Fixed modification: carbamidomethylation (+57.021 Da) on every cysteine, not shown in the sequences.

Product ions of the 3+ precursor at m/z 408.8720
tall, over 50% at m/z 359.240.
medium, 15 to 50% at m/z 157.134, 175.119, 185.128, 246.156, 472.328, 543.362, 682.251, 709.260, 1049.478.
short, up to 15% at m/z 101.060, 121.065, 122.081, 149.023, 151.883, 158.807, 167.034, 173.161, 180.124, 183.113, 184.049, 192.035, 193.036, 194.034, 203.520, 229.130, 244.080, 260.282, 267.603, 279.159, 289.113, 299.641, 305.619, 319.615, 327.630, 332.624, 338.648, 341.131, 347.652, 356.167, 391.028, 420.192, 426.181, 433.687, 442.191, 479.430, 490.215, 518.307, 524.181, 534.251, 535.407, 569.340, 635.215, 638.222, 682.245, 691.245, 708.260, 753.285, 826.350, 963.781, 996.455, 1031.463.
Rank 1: M(ox)QTSAM(ox)ALLAR [98%]
Calculated mass: 1223.6002 Da
Bonds covered: 5 of 10
Precursor neutral mass: 1223.594 Da
Matched peaks: 157.134 -> AL-CO internal; 175.119 -> y1+; 180.124 -> y3++; 185.128 -> AL internal; 229.130 -> y2-NH3+; 246.156 -> y2+; 359.240 -> y3+; 472.328 -> y4+; 543.362 -> y5+; 682.251 -> b6+; 753.285 -> b7+

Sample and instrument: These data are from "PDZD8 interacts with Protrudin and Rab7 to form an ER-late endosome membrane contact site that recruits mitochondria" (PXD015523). Species sampled: Homo sapiens. Experimental condition: strain: HCT116; material: cells; treatment: DSP crosslinking; extract: immunoprecipitation, on-bead tryptic digest. Protease: trypsin. Tandem mass spectra were obtained on Q Exactive Plus. Fragment m/z values are singly charged equivalents where a charge could be assigned, and as recorded otherwise.